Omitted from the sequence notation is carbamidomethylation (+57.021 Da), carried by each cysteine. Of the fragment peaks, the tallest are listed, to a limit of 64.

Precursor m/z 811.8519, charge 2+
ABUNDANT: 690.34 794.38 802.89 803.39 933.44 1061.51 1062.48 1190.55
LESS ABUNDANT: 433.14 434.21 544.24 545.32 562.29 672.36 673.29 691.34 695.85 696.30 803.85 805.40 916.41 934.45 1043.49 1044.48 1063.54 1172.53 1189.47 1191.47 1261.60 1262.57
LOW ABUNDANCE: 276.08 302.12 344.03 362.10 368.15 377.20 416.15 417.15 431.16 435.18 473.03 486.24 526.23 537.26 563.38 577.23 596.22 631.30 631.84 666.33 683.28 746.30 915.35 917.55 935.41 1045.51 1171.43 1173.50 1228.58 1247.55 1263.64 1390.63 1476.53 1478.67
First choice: MTEAEQQDQQGTEK
Chance of being right: 99%
Elemental formula: C63H103N19O29S; Monoisotopic mass: 1621.6890 Da; Explained intensity: 73%; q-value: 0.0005; Source protein: Protein GrpE (grpE, A0A1E7YX74); Protein's organism: Acidithiobacillus caldus; Precursor neutral mass: 1621.689 Da; Stretches of unproven order: D8-Q9
Annotation:
y2	276.08
b3-H2O	344.03
b3	362.10
y3	377.20
b4	433.14
y4	434.21
y4+i	435.18
b5-H2O	544.24
y5	562.29
y5+i	563.38
y11^2	631.30
y6-H2O or b6-H2O	672.36
b6-NH3 or y6-NH3	673.29
y6 or b6	690.34
y12^2	695.85
y13^2	746.30
parent-H2O^2	802.89
y7	805.40
b8-NH3 or y8-NH3	916.41
y8	933.44
y8+i	934.45
y9-H2O or b9-H2O	1043.49
y9-NH3 or b9-NH3	1044.48
y9	1061.51
y9+i	1062.48
b10-H2O	1171.43
y10-H2O or b10-NH3	1172.53
b10	1189.47
y10	1190.55
y10+i	1191.47
b11-H2O	1228.58
y11	1261.60
y11+i	1262.57
y12	1390.63
b13	1476.53

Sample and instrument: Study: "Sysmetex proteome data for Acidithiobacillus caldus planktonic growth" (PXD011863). Derived from Acidithiobacillus caldus. The sample: material: planktonic cells. Digestion was done with trypsin. The data come from LTQ Orbitrap Elite. Fragments were measured at unit resolution, so match them within 0.5 m/z.